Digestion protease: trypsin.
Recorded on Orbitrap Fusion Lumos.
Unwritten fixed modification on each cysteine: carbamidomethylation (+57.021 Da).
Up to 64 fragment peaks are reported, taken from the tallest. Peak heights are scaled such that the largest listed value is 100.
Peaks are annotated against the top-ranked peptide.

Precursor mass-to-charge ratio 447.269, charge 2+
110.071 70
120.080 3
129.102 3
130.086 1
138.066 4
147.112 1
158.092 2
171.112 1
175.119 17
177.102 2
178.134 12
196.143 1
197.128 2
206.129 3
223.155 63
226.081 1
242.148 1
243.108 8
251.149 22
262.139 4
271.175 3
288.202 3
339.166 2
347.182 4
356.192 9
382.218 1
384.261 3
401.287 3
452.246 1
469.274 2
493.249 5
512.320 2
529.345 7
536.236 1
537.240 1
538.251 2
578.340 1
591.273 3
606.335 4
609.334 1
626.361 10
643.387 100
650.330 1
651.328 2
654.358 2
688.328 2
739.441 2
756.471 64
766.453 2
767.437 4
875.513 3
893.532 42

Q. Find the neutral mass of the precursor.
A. 892.523 Da, where the mass equals 2 times (m/z − 1.00728).

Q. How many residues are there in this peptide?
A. A total of 7 residues.

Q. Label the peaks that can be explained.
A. y1 +R = 175.119 | y2 +I = 288.202 | y3 +L = 401.287 | y4 +Q = 529.345 | y5 +N = 643.387 | y6 +L = 756.471 | b2 +HL = 251.149 | b4 +NQ = 493.249 | b5 +L = 606.335 | y1-17 = 158.092 | y2-17 = 271.175 | y3-17 = 384.261 | y4-17 = 512.320 | y5-17 = 626.361 | y6-17 = 739.441 | b3-18 = 347.182 | a2 = 223.155 | a5 = 578.340 | precursor = 893.532 | int QL = 242.148 | int NQ = 243.108 | int LNQ = 356.192 | int LNQL = 469.274 | imm H = 110.071

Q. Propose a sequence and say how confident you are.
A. HLNQLIR - probable or HINQLLR - unlikely

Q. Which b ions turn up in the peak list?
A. b2, b4 and b5.